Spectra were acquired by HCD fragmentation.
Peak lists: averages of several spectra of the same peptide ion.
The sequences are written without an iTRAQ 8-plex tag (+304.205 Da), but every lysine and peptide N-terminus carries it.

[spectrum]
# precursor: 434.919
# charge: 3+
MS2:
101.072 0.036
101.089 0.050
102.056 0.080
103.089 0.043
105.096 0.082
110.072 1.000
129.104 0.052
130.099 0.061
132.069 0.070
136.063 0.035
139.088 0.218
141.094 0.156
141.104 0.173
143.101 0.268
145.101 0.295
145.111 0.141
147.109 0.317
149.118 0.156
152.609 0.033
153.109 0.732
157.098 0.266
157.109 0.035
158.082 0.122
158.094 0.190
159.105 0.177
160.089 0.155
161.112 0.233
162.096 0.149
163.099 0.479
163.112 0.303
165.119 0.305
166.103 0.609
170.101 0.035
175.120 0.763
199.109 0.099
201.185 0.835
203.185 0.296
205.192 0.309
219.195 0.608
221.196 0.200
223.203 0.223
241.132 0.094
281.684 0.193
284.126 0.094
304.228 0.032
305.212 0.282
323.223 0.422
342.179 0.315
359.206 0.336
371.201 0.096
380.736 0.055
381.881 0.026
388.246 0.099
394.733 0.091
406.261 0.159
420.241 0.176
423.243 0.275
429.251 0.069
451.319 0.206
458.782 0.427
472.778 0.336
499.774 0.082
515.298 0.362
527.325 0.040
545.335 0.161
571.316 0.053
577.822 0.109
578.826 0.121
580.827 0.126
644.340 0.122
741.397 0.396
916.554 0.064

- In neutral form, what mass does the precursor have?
  Applying (m/z − 1.00728) × 3 yields 1301.735 Da.

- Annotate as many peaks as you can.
  m/z 175.120: y1
m/z 741.397: y7
m/z 515.298: y5
m/z 359.206: y3
m/z 472.778: b6^2
m/z 342.179: y3-NH3
m/z 305.212: cleaved tag
m/z 423.243: b5^2
m/z 281.684: b2^2
m/z 158.094: y1-NH3
m/z 545.335: b2-NH3
m/z 406.261: b1
m/z 644.340: y6
m/z 371.201: y7^2
m/z 284.126: int. PEG
m/z 394.733: b4^2
m/z 102.056: imm. E
m/z 429.251: parent-NH3^3
m/z 157.109: y1-H2O

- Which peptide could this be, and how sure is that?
  - TRPEGVPSR: high, 99%